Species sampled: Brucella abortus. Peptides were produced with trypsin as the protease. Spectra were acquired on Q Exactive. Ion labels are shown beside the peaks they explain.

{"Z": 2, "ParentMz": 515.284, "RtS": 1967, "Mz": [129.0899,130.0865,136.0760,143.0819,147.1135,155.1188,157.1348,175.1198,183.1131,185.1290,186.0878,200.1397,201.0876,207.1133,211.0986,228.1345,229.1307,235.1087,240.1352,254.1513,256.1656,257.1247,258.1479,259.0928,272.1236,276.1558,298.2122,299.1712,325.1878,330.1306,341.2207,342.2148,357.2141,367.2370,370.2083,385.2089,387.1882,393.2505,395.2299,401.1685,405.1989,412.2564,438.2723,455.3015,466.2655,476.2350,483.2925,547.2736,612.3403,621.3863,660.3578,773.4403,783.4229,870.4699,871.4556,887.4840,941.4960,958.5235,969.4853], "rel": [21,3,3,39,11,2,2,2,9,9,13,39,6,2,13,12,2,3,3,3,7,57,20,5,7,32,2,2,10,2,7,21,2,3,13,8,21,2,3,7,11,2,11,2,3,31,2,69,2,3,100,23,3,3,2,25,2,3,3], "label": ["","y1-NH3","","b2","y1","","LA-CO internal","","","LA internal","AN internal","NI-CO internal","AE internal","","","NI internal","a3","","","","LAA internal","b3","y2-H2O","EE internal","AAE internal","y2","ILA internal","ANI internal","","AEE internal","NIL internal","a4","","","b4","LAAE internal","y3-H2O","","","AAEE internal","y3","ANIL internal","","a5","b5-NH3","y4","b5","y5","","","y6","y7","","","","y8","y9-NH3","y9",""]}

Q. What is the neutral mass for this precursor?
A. Using (m/z − 1.00728) × 2, the mass is 1028.553 Da.

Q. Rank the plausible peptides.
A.
  AANILAAEEK	0.99

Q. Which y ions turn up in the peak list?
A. y1, y2, y3, y4, y5, y6, y7, y8 and y9.

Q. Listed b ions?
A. b2, b3, b4 and b5.